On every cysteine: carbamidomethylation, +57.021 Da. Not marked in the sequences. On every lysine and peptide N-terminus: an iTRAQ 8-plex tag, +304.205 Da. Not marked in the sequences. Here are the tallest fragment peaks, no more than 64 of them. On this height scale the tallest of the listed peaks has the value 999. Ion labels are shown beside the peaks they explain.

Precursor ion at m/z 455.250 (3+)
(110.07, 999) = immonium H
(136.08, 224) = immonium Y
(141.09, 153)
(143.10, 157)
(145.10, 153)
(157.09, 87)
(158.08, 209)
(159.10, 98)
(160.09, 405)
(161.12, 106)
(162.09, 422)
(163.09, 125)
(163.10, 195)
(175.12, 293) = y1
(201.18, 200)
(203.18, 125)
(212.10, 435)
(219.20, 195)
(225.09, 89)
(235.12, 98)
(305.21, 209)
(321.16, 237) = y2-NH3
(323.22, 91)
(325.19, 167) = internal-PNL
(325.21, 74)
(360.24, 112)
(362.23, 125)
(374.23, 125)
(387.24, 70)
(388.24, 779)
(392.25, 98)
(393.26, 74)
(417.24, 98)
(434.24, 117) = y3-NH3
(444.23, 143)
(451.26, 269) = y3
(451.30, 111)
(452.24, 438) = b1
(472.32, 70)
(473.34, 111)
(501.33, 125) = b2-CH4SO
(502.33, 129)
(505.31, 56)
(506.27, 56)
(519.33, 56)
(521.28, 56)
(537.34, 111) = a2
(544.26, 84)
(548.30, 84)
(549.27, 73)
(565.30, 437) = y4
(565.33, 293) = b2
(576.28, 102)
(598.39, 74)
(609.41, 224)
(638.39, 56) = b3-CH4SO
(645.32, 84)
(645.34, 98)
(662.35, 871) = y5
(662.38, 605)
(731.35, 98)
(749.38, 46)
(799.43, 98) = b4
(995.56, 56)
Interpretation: M(ox)IHPNLYR (prob. 99%)
PTMs: oxidation on M1
Calculated monoisotopic mass: 1362.7385 Da
Matched intensity: 39%
Cleavages seen: 6 of 7
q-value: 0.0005
Source protein: SEC24 homolog B, COPII coat complex component (SEC24B, A0ABI7Y130)
Position in protein: 1107-1114
Protein's organism: Felis catus
Measured neutral mass: 1362.728 Da

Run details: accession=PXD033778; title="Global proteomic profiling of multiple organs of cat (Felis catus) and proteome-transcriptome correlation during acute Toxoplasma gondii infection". Sampled organism(s): Felis catus. Recorded for this sample: time: 7 days post-infection. The protease used was trypsin. Acquisition instrument: TripleTOF 5600.